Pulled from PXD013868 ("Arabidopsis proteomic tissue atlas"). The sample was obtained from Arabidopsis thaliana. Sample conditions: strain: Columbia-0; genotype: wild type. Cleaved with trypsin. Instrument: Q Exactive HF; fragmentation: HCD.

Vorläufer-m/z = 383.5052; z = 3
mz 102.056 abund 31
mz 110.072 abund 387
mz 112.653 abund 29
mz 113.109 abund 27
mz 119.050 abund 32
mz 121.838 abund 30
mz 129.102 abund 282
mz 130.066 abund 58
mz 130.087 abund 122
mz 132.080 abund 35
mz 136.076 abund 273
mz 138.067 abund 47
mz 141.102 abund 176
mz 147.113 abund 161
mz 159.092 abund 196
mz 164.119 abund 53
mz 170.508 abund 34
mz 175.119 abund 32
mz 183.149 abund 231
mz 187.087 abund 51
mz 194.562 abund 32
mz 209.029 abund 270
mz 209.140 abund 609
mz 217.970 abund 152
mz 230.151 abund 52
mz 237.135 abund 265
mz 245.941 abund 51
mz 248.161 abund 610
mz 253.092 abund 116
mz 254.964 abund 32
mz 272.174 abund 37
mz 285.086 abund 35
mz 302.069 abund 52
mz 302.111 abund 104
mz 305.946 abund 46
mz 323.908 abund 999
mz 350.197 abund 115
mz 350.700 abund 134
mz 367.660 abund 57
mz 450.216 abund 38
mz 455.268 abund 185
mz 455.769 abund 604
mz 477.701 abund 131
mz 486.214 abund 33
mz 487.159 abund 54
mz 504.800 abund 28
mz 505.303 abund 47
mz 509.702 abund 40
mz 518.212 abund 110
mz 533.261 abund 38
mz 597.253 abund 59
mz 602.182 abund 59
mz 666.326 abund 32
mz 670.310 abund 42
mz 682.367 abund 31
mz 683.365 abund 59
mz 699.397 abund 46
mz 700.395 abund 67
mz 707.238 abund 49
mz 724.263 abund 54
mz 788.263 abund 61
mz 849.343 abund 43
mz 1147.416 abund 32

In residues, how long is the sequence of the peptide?
Residue count: 9.

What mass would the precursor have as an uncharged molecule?
1147.494 Da; that is (m/z − 1.00728) times 3.

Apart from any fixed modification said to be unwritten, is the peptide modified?
Yes, specifically oxidation on M5.

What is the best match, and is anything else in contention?
LWDHM[Oxidation]SDTK, almost certain

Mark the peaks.
248.161 is y2 | 110.072 is immonium H | 129.102 is y1-H2O | 159.092 is immonium W | 147.113 is y1 | 130.087 is y1-NH3 | 518.212 is y8^2 | 597.253 is y5 | 367.660 is y6^2 | 487.159 is internal DHM[Oxidation]S | 230.151 is y2-H2O | 849.343 is y7 | 509.702 is y8-NH3^2 | 450.216 is y4 | 272.174 is a2 | 486.214 is y8-CH4SO^2